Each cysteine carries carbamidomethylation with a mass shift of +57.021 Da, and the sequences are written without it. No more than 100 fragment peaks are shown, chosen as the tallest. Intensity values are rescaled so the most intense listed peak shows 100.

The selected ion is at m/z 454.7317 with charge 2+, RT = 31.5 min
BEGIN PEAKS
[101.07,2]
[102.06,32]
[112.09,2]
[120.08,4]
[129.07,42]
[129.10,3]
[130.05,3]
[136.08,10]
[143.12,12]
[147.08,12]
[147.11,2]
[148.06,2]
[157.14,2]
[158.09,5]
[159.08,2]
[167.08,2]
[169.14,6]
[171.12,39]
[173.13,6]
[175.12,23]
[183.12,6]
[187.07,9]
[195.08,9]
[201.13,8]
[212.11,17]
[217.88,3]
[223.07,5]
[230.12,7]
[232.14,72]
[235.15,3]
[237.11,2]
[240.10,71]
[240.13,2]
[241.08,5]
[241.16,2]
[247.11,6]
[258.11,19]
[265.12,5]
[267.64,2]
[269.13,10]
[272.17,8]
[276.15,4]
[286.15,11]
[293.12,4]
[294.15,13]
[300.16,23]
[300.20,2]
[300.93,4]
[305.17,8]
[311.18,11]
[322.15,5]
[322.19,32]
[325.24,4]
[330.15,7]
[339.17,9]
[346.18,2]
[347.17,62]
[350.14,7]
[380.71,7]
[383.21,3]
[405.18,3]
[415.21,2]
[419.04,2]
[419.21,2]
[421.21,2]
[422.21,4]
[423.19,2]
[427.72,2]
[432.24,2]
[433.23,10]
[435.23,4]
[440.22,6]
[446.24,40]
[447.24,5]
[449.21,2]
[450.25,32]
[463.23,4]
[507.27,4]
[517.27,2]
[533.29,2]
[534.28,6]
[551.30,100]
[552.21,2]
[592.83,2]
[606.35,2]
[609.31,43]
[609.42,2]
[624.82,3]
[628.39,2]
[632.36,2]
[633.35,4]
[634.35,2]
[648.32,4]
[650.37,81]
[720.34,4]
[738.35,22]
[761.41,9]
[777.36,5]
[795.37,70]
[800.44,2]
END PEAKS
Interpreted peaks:
m/z 175.12: y1 +R
m/z 232.14: y2 +G
m/z 347.17: y3 +N(deam)
m/z 446.24: y4 +V
m/z 609.31: y5 +Y
m/z 738.35: y6 +E
m/z 795.37: y7 +G
m/z 171.12: b2 +LG
m/z 300.16: b3 +E
m/z 463.23: b4 +Y
m/z 158.09: y1-NH3
m/z 330.15: y3-NH3
m/z 720.34: y6-H2O
m/z 777.36: y7-H2O
m/z 143.12: a2
m/z 435.23: a4
m/z 350.14: internal GEY
m/z 449.21: internal GEYV
m/z 102.06: immonium E
m/z 112.09: immonium R-NH3
m/z 136.08: immonium Y
ID: LGEYVN(deam)GR
Estimated confidence: secure
Alternatives: none
Modifications: deamidation on N6 | Chemical formula: C39H61N11O14 | Calculated monoisotopic mass: 907.4399 Da | Order taken from the database: none

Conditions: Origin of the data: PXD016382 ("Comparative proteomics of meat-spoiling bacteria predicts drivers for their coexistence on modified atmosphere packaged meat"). Recorded for this sample: material: bacterial cells; medium: meat simulation medium; time: exponential growth phase. Digestion protease: trypsin. Precursors were fragmented using HCD; instrument: Q Exactive HF-X.